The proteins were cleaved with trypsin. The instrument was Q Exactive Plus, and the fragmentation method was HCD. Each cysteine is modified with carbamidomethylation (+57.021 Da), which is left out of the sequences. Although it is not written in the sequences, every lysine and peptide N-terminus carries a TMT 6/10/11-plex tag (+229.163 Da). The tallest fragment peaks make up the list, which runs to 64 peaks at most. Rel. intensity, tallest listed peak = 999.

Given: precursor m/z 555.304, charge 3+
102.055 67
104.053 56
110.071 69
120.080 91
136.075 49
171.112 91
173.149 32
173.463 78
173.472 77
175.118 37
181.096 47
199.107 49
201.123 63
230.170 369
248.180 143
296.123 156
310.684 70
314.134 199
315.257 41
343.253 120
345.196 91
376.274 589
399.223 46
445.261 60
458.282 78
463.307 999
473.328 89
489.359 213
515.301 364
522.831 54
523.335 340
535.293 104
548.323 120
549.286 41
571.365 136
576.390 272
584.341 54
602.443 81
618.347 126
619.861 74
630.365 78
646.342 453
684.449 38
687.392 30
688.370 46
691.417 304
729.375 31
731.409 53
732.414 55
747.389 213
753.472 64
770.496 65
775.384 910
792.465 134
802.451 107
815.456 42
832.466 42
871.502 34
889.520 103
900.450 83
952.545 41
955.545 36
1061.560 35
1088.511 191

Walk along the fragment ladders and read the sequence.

Given a precursor m/z of 555.304 and a charge of 3+, the neutral mass equals 1662.890 Da.

Stepping through the y ions from the C-terminus, beginning from water plus a proton (19.018):
y1 376.274: +357.256 = K(+229.16)
y2 463.307: +87.033 = S
y3 576.390: +113.083 = L/I
y4 691.417: +115.027 = D
y5 792.465: +101.048 = T
y6 889.520: +97.055 = P
Step from the last y ion to MH+: 774.38 = residues left unassigned

The b ions, taken from the N-terminus, build up from a proton (1.007):
b1 345.196: +344.189 = D with the terminal +229.16
b2 458.282: +113.086 = L/I
b3 515.301: +57.019 = G
b4 646.342: +131.041 = M
b5 775.384: +129.042 = E
b? 1088.511: +313.127 = residues left unassigned
From the final b ion to the whole peptide (MH+ minus water): 557.38 = residues left unassigned

For the matched peptide, DLGMEPTDISK, the calculated mass is 1662.890 Da. Telling L from I takes more than these masses.

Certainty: almost certain
Annotation: 102.055 [Imm-E]; 104.053 [Imm-M]; 171.112 [int LG]; 181.096 [int PT-H2O]; 199.107 [int PT]; 201.123 [int IS]; 230.170 [intact tag]; 296.123 [int PTD-H2O]; 314.134 [int PTD]; 345.196 [b1+]; 376.274 [y1+]; 445.261 [y6++]; 458.282 [b2+]; 463.307 [y2+]; 515.301 [b3+]; 576.390 [y3+]; 618.347 [a4+]; 646.342 [b4+]; 691.417 [y4+]; 747.389 [a5+]; 775.384 [b5+]; 792.465 [y5+]; 871.502 [y6-H2O+]; 889.520 [y6+]; 1088.511 [b8+]